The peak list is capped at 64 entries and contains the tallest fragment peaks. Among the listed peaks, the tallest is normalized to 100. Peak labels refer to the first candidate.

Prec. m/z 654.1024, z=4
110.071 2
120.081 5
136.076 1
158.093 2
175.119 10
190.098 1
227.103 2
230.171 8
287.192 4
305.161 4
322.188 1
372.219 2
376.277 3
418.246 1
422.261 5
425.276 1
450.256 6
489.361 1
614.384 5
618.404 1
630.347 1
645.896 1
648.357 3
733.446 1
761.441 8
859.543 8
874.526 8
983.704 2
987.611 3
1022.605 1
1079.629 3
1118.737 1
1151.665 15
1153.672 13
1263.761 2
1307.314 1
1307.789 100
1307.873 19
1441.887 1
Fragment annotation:
175.119: y1
1118.737: b6
1441.887: b9
158.093: y1-17
110.071: imm(H)
120.081: imm(F)
230.171: tag ion
Plausible peptides: {"(+229.16)-FLTGIK(+229.16)PPEFFFHC(+57.02)MAGR": "toss-up"}
Precursor neutral mass: 2612.380 Da

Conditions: The sample derives from Homo sapiens. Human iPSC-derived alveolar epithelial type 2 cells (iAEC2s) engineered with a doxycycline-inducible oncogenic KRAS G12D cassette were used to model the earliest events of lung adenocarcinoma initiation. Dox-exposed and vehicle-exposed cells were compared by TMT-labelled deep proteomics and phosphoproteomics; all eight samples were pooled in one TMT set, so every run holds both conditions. Digestion protease: trypsin. The peptides were measured on Q Exactive HF-X. Where isotope peaks gave a fragment's charge, it was converted to its singly charged m/z.